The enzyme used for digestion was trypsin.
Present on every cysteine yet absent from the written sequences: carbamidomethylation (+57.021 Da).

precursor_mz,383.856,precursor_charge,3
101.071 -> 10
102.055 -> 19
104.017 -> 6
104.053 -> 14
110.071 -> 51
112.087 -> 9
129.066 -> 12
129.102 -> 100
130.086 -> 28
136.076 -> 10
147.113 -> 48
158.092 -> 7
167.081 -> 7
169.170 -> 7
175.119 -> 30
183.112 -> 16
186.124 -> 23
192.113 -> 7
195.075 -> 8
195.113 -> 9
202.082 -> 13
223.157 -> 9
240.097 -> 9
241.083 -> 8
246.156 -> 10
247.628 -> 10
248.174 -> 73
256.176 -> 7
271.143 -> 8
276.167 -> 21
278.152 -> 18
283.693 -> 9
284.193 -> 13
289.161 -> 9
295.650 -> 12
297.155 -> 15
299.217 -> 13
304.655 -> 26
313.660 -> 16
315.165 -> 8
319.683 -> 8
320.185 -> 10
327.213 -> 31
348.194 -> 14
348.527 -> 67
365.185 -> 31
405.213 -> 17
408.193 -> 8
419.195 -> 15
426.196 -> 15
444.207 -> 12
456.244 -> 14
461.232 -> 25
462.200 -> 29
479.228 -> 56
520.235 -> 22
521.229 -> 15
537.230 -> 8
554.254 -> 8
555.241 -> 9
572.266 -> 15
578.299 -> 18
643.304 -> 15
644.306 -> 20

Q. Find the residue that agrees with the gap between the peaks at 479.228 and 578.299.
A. Delta = 99.071; match: valine (V) (residue mass 99.068).

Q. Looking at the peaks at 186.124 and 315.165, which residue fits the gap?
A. The peaks are 129.041 apart, matching glutamate (E) with residue mass 129.043.

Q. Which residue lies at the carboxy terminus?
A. The residue is lysine (K).

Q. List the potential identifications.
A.
1. GKEEQVNSMK (0.99)

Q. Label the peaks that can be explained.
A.
- y1, 147.11
- y2, 278.15
- y3, 365.19
- y4, 479.23
- y5, 578.30
- b2, 186.12
- b3, 315.17
- b4, 444.21
- b5, 572.27
- y1-H2O, 129.10
- y1-NH3, 130.09
- y4-NH3, 462.20
- b3-H2O, 297.16
- b4-H2O, 426.20
- b5-H2O, 554.25
- b5-NH3, 555.24
- imm Q, 101.07
- imm E, 102.06
- imm M, 104.05

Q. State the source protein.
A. Kinectin (Ktn1, Q61595), residues 874 to 883; number of other genes with the same peptide: 1.

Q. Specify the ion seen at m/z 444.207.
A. m/z 444.207 is due to b4, that is, the first 4 residues (GKEE), charge 1+.

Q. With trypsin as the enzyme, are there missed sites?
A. Yes; the enzyme missed 1, after K2.

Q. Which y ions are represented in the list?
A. y1, y2, y3, y4 and y5.